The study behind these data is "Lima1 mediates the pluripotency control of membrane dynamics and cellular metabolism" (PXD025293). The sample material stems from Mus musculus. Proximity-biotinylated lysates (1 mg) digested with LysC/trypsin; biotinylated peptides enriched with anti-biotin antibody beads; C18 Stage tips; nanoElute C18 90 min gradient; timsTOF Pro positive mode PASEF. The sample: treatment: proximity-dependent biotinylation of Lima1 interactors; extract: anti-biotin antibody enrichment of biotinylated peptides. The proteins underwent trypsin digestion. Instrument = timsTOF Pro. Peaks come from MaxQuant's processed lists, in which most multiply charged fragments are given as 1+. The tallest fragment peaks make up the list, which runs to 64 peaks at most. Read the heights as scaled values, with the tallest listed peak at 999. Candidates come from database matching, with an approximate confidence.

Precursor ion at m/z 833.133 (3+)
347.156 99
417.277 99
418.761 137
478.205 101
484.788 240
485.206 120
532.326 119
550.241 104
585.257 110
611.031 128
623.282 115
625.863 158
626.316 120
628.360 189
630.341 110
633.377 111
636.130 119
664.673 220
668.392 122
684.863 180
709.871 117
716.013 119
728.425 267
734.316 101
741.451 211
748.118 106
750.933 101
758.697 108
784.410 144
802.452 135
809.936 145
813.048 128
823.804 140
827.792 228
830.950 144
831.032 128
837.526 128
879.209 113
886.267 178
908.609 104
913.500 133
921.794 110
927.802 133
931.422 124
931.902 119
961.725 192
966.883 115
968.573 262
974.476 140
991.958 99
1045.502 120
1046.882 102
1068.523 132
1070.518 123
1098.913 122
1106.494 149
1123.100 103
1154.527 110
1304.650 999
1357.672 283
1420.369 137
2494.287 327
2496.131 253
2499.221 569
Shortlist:
  QVVSTLLINIIPEDYAPLNLSGK (60%)
Matched peaks: 628.36 b6 | 728.43 y7 | 741.45 b7 | 968.57 b9